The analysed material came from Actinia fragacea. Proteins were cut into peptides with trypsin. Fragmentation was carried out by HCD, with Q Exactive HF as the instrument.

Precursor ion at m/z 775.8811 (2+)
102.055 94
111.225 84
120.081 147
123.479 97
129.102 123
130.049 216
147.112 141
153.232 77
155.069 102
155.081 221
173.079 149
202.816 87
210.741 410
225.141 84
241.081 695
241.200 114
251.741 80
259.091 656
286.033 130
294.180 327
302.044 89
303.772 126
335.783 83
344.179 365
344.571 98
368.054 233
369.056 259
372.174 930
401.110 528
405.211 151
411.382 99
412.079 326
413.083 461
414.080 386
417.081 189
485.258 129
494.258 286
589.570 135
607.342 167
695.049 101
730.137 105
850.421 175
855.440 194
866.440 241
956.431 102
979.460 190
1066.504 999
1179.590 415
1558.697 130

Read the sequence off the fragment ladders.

Given a precursor m/z of 775.8811 and a charge of 2+, the neutral mass equals 1549.748 Da.

y series, C-terminal residue first, counted from water plus a proton (19.018):
y1 147.112: +128.094 = K
y2 294.180: +147.068 = F
y4 494.258: +200.078 = maybe A + E; order not shown
y5 607.342: +113.084 = L/I
y7 850.421: +243.079 = maybe D + Q, or E + N; order not shown
y8 979.460: +129.039 = E
y9 1066.504: +87.044 = S
y10 1179.590: +113.086 = L/I
The last y ion falls 371.16 short of MH+, which corresponds to an unassigned stretch

Stepping through the b ions from the N-terminus, beginning from a proton (1.007):
b1 130.049: +129.042 = possibly E
b2 259.091: +129.042 = E
b3 372.174: +113.083 = L/I
b4 485.258: +113.084 = L/I

Reading, N- to C-terminus: <129.042>ELLSE<243.079>L<200.078>FK (unresolved stretches are given as masses). Any L could be I.

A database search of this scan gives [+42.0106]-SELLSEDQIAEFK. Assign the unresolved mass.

129.042 Da is [+42.0106]-S, whose residues add up to 129.043.
243.079 Da is DQ, whose residues add up to 243.086.
200.078 Da is AE, whose residues add up to 200.080.
The peptide's calculated mass is 1549.751 Da.

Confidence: 0.99
Matched peaks: 102.055 -> a1; 120.081 -> imm F; 129.102 -> y1-18; 130.049 -> b1; 147.112 -> y1; 241.081 -> b2-18; 259.091 -> b2; 294.180 -> y2; 344.179 -> a3; 372.174 -> b3; 405.211 -> y3-18; 485.258 -> b4; 494.258 -> y4; 607.342 -> y5; 850.421 -> y7; 979.460 -> y8; 1066.504 -> y9; 1179.590 -> y10